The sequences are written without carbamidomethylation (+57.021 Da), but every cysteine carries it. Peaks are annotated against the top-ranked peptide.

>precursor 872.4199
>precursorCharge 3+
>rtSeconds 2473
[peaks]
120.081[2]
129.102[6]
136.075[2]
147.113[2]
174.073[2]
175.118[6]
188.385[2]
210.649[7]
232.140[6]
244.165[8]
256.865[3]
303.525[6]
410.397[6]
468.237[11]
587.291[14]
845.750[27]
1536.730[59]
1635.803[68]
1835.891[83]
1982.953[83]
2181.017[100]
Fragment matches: 175.12 -> y1; 232.14 -> y2; 1536.73 -> y15; 1635.80 -> y16; 1835.89 -> y18; 1982.95 -> y19; 2181.02 -> y21-CH4SO; 120.08 -> immonium F; 136.08 -> immonium Y
Proposed sequence: ELKDM(+15.99)FAEVGGVDRADVVTGYDGR (90%)
Modifications: oxidation on M5; Elemental formula: C111H175N31O40S; Calculated mass: 2614.2333 Da; Error: +1.7 ppm; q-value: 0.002; Species: Chlamydomonas reinhardtii; Precursor neutral mass: 2614.238 Da; Residues whose order the peaks leave open: E1-M5, A7-E8, G10-D22

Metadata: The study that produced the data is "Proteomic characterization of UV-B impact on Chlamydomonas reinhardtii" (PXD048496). Organism of origin: Chlamydomonas reinhardtii. The study examines how UV-B exposure changes the proteome of the green alga Chlamydomonas reinhardtii, with attention to photoprotection and light-harvesting complex proteins. Cells were exposed to UV-B or kept under a UV-B-blocking filter, both under dim white light, for 16 h, in three biological replicates each. The sample was digested using trypsin. The mass spectrometer was Q Exactive HF.